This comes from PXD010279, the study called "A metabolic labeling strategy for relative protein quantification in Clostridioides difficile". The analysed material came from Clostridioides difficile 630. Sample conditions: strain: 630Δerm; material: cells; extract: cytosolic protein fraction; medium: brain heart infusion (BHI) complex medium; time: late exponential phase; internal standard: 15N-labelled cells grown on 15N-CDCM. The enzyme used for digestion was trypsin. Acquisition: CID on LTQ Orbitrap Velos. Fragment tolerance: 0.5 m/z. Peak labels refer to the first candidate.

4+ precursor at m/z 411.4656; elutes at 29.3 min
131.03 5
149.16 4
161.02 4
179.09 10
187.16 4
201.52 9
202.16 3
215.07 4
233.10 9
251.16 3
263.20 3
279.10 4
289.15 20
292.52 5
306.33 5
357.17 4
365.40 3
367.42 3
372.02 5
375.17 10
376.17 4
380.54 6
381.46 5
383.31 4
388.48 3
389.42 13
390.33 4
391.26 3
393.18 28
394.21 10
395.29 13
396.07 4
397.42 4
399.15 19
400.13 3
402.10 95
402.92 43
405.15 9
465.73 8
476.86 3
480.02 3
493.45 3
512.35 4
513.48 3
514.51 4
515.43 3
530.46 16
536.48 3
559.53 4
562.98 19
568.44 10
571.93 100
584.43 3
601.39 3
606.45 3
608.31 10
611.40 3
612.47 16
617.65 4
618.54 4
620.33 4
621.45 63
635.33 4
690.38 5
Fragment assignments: 289.15 = y2 +NR | 402.10 = y3 +I | 201.52 = y3(2+) | 465.73 = y8(2+) | 530.46 = y9(2+) +E | 372.02 = b3 +KNE | 571.93 = b10(2+) | 621.45 = b11(2+) +V | 215.07 = a2 | 399.15 = b7-NH3(2+) or b7-H2O(2+) | 562.98 = b10-H2O(2+) or b10-NH3(2+)
First choice: KNEPDETKEAVINR (prob. 99%)
Mods: none
Elemental formula: C68H115N21O26
Monoisotopic mass: 1641.8322 Da
Matched intensity: 52%
Backbone bonds with an ion: 6 of 13
Protein match: Electron transfer flavoprotein subunit alpha (etfA3, Q18AQ5)
Protein positions: 166-179
Organism: Clostridioides difficile
Residues whose order the peaks leave open: K1-E3, P4-D5, T7-A10, N13-R14